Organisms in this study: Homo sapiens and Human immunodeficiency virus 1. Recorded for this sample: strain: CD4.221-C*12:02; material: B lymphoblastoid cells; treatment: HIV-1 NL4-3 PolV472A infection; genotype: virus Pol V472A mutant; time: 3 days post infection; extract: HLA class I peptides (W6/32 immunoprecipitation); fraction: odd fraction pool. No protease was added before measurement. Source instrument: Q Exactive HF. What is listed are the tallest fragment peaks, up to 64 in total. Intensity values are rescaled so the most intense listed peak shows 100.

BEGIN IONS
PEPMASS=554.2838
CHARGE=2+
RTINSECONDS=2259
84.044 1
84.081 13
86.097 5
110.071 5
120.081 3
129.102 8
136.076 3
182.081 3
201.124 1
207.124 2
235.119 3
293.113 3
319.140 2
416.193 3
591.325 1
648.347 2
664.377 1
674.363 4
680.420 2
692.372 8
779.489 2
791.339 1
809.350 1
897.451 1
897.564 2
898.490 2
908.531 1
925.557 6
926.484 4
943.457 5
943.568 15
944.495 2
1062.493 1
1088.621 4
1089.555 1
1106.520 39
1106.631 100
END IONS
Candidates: {"RTYGLTPHY": "very likely"}
Monoisotopic mass: 1106.5509 Da; Share of listed intensity explained: 16%; Source protein: RNA-binding protein 38 (RBM38, Q9H0Z9); Position in protein: 136-144; Taxon: Homo sapiens; Precursor neutral mass: 1106.553 Da; Order not shown by the fragments: R1-L5
Fragment ions: b6 = 692.372; imm H = 110.071; imm L/I = 86.097; b6-H2O = 674.363; b8 = 926.484; y1 = 182.081; imm Y = 136.076; y3 = 416.193; a8 = 898.490; y2 = 319.140; a6 = 664.377; b5 = 591.325